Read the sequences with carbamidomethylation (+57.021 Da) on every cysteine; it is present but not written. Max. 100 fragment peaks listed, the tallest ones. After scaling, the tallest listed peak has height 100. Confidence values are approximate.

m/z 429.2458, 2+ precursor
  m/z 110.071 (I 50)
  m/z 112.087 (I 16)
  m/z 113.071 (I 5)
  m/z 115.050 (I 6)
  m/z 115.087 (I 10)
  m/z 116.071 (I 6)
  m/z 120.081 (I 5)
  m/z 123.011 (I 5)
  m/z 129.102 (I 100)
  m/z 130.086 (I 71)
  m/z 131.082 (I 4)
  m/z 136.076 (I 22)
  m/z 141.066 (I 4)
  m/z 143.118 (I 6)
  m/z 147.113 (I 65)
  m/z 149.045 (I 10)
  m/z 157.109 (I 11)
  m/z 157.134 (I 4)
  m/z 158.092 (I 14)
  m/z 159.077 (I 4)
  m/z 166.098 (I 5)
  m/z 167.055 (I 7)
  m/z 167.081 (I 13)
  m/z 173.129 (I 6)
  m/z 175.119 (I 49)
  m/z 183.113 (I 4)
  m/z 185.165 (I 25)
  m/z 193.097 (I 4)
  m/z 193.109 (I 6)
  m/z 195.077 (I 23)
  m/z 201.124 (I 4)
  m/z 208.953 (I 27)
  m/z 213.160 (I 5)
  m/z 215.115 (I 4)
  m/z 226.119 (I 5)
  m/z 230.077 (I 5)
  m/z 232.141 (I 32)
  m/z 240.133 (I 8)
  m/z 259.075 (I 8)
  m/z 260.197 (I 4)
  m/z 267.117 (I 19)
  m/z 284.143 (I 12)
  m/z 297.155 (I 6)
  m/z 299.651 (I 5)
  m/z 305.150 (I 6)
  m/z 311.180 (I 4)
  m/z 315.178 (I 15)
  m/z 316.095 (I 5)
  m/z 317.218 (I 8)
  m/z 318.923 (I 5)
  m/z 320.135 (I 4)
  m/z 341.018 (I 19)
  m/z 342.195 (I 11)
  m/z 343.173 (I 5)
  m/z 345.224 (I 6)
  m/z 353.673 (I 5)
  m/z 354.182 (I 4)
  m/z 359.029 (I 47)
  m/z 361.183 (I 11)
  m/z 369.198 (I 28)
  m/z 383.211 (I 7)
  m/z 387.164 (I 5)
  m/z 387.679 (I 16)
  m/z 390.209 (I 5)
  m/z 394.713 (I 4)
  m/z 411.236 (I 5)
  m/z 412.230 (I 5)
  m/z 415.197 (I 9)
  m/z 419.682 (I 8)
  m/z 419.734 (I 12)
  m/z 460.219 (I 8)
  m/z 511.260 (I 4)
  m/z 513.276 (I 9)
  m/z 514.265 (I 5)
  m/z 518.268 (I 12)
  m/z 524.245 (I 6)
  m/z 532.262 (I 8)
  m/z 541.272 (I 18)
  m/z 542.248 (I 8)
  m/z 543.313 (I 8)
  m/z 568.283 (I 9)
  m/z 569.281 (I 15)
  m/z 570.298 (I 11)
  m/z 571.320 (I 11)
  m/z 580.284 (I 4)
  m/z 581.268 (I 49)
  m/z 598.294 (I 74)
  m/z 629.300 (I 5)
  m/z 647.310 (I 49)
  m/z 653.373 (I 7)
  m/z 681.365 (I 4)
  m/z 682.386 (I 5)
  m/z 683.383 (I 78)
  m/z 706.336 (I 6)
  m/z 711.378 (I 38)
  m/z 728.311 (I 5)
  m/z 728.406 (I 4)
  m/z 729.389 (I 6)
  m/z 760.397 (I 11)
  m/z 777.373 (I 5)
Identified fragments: y1 +K = 147.113, y2 +I = 260.197, y3 +G = 317.218, y5 +PE = 543.313, b2 +GT = 159.077, b3 +R = 315.178, b4 +P = 412.230, b5 +E = 541.272, b6 +G = 598.294, b6^2 = 299.651, b7 +I = 711.378, y1-18 = 129.102, y1-17 = 130.086, y6-17 = 682.386, b2-18 = 141.066, b5-17 = 524.245, b6-18 = 580.284, b6-17 = 581.268, a2 = 131.082, a5 = 513.276, a6 = 570.298, a7 = 683.383, imm R-17 = 112.087
Proposed peptide: GTRPEGIK - 98%
Modifications: none
Bonds covered: 6 of 7
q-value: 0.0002
Observed mass: 856.477 Da
Order taken from the database: G1-T2

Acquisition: Proteolysis: trypsin. Data were collected with HCD fragmentation on Orbitrap Exploris 480.